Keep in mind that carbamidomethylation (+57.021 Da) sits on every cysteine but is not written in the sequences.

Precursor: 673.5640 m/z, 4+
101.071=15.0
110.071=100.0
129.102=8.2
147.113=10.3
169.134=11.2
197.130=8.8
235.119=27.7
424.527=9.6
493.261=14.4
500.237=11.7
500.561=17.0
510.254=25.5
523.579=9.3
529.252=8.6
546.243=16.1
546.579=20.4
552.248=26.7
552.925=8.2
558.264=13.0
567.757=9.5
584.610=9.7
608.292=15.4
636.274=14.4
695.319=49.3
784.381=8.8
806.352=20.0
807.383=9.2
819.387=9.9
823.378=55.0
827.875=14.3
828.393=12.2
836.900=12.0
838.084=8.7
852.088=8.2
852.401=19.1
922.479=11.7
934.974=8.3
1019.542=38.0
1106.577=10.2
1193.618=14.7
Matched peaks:
147.113 → y1 +K
493.261 → y5
608.292 → y6 +D
695.319 → y7 +S
823.378 → y8 +Q
510.254 → y10^2 +PV
235.119 → b2 +HP
500.237 → b14^3
129.102 → y1-H2O
806.352 → y8-NH3
827.875 → b16-H2O^2
169.134 → PV-CO internal
197.130 → PV internal
101.071 → imm(Q)
110.071 → imm(H)
Leading candidate: HPGSSHRDTASHVQ(deam)SSPVQSDSSTAK
Confidence: 0.60
Alternative assignments: HPGSSHRDTASHVQSSPVQSDSSTAK via the M+1 peak (prob. 0.30)
Source protein: Filaggrin (FLG, P20930)
Protein positions: 3901-3926
Organism: Homo sapiens
Neutral mass: 2690.227 Da

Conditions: Source organism: Homo sapiens. Proteins were proteolysed with trypsin. Fragmentation method: HCD.